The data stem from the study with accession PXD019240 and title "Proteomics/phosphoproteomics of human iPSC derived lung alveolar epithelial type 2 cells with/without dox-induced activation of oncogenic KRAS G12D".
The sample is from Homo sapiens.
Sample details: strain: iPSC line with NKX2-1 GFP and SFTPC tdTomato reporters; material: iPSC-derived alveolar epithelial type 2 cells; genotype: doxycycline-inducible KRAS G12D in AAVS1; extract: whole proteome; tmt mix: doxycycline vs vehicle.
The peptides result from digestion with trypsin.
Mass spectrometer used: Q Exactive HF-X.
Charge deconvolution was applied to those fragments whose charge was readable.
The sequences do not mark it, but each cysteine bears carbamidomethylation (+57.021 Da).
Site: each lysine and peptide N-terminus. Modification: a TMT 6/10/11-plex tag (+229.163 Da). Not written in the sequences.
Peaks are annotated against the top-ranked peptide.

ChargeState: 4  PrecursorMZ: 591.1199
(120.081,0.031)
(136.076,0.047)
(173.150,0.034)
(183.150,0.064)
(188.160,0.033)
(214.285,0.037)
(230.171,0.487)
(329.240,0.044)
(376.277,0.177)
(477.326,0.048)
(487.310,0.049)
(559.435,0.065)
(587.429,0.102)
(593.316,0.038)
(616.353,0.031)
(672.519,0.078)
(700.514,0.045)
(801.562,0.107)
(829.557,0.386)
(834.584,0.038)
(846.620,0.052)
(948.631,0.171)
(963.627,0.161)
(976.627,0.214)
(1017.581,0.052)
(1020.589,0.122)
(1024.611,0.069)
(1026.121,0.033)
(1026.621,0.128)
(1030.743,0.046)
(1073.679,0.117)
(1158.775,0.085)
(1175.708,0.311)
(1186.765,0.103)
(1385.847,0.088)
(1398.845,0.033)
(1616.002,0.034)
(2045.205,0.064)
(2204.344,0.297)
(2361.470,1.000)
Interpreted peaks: {"Imm-F": 120.081, "tag ion": 230.171, "y(1)": 376.277, "y(2)": 477.326, "internal EK": 487.310, "a(1)": 559.435, "b(1)": 587.429, "a(2)": 672.519, "b(2)": 700.514, "a(3)": 801.562, "b(3)": 829.557, "y(3)": 834.584, "a(4)": 948.631, "y(4)": 963.627, "b(4)": 976.627, "b(5)": 1073.679, "a(6)": 1158.775, "y(6)": 1175.708, "b(6)": 1186.765, "y(8)": 1385.847, "b(8)": 1398.845, "prec": 2361.470}
Matches:
1) KIEFPLPDEKTK - high, 99%
PTMs: only the fixed ones
Formula: C99[13C]16H189N19[15N]4O28
Calculated monoisotopic mass: 2360.4491 Da
Precursor mass error: +0.6 ppm
Bond coverage: 10 of 11
Source protein: 26S proteasome regulatory subunit 4 (PSMC1, P62191)
Precursor neutral mass: 2360.450 Da
Stretches of unproven order: P7-D8